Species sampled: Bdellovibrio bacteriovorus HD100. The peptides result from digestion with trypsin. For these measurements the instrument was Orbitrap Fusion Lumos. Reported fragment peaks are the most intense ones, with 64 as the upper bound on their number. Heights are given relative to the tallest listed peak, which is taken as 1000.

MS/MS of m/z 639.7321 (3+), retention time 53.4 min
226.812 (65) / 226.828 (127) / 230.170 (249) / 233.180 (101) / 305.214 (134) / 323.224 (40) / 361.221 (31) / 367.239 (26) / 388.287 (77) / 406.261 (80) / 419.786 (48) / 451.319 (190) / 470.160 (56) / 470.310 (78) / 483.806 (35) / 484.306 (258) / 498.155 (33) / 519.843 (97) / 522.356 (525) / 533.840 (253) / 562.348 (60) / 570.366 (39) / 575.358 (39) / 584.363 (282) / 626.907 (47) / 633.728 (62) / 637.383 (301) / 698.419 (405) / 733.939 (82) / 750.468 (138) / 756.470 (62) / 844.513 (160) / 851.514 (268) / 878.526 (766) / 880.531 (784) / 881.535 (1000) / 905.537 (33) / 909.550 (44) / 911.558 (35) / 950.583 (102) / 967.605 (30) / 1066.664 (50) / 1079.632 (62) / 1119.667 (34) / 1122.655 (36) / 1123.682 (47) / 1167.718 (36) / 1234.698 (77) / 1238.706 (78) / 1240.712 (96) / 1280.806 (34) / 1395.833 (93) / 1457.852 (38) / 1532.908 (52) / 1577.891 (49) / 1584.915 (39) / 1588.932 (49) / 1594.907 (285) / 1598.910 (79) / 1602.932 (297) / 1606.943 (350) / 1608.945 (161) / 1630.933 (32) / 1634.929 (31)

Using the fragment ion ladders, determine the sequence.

At charge 3+, a precursor m/z of 639.7321 gives a neutral mass of 1916.174 Da.

y ions, from the C-terminus, starting at water plus a proton (19.018):
y1 451.319: +432.301 = K(+304.21)
y2 522.356: +71.037 = A
y3 637.383: +115.027 = D
y4 750.468: +113.085 = L/I
y5 851.514: +101.046 = T
y6 950.583: +99.069 = V
y7 1079.632: +129.049 = E
Last y -> MH+ (whole peptide): 837.55 = a gap that fits K(+304.21) + T, after taking off the terminal +304.21 (order open)

Reading from the N-terminal end, the b series starts at a proton (1.007):
b1 406.261: +405.254 = T with the terminal +304.21
b3 967.605: +561.344 = a gap that fits E + K(+304.21) (order open)
b4 1066.664: +99.059 = V
b5 1167.718: +101.054 = T
b6 1280.806: +113.088 = L/I
b7 1395.833: +115.027 = D
Remainder from the last b ion to MH+ minus water: 503.34 = a gap that fits A + K(+304.21) (order open)

Joining the ladders at b 406.261 and y 1079.632: 432.30 = K(+304.21)

The match is (+304.21)-TK(+304.21)EVTLDAK(+304.21) (calculated mass 1916.176 Da). Telling L from I takes more than these masses.

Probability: 0.99
Fragment matches:
| m/z | ion |
|---|---|
| 522.36 | y(2) |
| 698.42 | b(7) 2+ |
| 637.38 | y(3) |
| 584.36 | b(5) 2+ |
| 851.51 | y(5) |
| 484.31 | b(3) 2+ |
| 533.84 | b(4) 2+ |
| 451.32 | y(1) |
| 750.47 | y(4) |
| 305.21 | intact tag |
| 950.58 | y(6) |
| 1395.83 | b(7) |
| 733.94 | b(8) 2+ |
| 406.26 | b(1) |
| 633.73 | precursor-H2O 3+ |
| 1079.63 | y(7) |
| 756.47 | y(8) 2+ |
| 1066.66 | b(4) |
| 419.79 | b(2) 2+ |
| 575.36 | b(5)-H2O 2+ |
| 1167.72 | b(5) |
| 1280.81 | b(6) |
| 967.61 | b(3) |